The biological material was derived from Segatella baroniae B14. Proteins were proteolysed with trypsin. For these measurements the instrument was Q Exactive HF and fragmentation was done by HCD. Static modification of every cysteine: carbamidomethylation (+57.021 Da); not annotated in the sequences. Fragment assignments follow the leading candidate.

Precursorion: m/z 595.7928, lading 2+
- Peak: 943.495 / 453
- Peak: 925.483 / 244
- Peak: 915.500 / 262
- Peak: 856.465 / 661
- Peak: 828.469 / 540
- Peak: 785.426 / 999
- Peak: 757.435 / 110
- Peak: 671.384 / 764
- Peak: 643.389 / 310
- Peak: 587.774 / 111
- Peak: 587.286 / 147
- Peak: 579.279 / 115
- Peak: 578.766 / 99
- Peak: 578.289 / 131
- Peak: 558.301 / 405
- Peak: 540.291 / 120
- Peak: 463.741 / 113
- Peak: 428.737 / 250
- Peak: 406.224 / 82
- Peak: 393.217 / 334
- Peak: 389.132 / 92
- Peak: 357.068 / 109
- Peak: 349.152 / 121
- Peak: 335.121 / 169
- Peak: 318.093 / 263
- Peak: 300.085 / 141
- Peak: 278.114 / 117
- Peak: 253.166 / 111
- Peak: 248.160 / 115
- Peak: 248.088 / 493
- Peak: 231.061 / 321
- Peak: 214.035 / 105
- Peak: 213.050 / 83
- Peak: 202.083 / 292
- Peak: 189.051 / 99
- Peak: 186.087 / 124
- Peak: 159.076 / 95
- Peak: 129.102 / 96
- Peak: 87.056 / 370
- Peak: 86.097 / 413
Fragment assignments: 86.097 = Imm-L/I, 87.056 = Imm-N, 159.076 = internal AS, 186.087 = internal NA, 202.083 = internal SN, 231.061 = y2-NH3, 248.088 = y2, 253.166 = b2-NH3, 318.093 = y3-NH3, 335.121 = y3, 389.132 = y4-NH3, 393.217 = b8(2+), 428.737 = b9(2+), 463.741 = b10-NH3(2+), 540.291 = b6-H2O, 558.301 = b6, 643.389 = a7, 671.384 = b7, 757.435 = a8, 785.426 = b8, 828.469 = a9, 856.465 = b9, 915.500 = a10, 925.483 = b10-H2O, 943.495 = b10
Candidate peptides:
1. IRGGSSLNASND (prob. 90%)
PTMs: none; Elemental formula: C46H79N17O20; Precursor error: +1.9 ppm; Matched intensity: 83%; Bond coverage: 5 of 11; Residues whose order the peaks leave open: I1-S6, N11-D12